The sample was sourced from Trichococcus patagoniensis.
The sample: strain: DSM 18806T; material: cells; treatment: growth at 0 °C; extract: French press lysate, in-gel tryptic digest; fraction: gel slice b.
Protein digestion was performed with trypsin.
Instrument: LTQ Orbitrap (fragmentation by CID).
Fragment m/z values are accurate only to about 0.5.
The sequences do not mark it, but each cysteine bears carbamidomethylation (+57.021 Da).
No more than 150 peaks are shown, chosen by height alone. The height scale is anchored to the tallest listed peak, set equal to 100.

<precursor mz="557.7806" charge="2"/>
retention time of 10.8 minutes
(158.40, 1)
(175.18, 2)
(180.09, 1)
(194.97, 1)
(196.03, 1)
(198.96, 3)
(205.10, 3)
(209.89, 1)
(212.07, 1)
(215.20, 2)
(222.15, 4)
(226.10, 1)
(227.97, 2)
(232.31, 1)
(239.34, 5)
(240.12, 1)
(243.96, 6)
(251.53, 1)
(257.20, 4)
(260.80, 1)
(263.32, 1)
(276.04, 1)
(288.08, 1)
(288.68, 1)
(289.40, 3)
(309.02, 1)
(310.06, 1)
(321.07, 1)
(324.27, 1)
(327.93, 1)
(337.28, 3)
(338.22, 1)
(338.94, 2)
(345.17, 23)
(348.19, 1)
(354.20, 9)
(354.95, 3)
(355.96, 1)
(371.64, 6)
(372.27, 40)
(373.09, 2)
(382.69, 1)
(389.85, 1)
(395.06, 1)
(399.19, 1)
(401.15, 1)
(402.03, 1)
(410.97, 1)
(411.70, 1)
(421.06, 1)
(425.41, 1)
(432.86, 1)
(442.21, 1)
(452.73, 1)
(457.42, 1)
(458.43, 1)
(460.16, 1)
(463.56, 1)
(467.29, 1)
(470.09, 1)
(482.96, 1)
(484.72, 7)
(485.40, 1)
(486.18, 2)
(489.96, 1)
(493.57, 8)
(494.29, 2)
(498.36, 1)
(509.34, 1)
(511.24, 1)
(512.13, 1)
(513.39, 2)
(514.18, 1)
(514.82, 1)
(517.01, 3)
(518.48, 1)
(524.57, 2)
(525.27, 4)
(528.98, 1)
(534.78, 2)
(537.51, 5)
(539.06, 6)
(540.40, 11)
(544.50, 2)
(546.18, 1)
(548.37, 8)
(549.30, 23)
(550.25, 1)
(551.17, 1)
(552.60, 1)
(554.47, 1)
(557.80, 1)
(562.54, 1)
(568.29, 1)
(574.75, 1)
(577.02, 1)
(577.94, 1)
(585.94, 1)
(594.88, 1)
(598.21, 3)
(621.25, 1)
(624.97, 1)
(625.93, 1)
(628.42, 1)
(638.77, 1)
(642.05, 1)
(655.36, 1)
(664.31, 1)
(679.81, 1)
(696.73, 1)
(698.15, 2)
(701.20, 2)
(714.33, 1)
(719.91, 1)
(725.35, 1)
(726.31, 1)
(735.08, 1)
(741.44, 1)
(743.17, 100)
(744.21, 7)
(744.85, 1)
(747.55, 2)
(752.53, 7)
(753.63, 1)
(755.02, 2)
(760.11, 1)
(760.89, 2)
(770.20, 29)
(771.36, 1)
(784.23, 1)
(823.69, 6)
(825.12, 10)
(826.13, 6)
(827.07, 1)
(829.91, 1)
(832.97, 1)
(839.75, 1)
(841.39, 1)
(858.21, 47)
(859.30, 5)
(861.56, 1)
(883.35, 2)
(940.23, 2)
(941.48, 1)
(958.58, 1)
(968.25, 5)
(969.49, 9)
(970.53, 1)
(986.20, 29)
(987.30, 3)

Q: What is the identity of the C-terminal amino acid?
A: Arginine [R].

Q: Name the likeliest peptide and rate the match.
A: KQDPEGDLGR
Chance of being right: 99%
Close rivals: none

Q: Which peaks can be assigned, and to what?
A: y3 at 345.17 | y5 at 517.01 | y7 at 743.17 | y8 at 858.21 | y9 at 986.20 | y9(2+) at 493.57 | b2 at 257.20 | b5 at 598.21 | b7 at 770.20 | b8 at 883.35 | b9 at 940.23 | y9-18 at 968.25 | b3-18 at 354.20 | b3-17 at 354.95 | y7(2+) or b3 at 372.27 | p-18(2+) at 548.37 | b3-17 M+1 at 355.96 | y7 M+1 at 744.21 | b7 M+1 at 771.36 | y8 M+1 at 859.30 | y9 M+1 at 987.30

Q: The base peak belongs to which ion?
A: The peak at m/z 743.17 is the ion y7, which here means the last 7 residues (PEGDLGR), charge 1+.

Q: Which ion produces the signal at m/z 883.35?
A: The ion b8 gives the peak at m/z 883.35; it corresponds to the first 8 residues (KQDPEGDL), charge 1+.

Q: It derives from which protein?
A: LytR family transcriptional attenuator (C8U37_102135, A0A2T5IQC6), residues 218 to 227.

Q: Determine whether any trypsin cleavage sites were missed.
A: 1 found, after K1.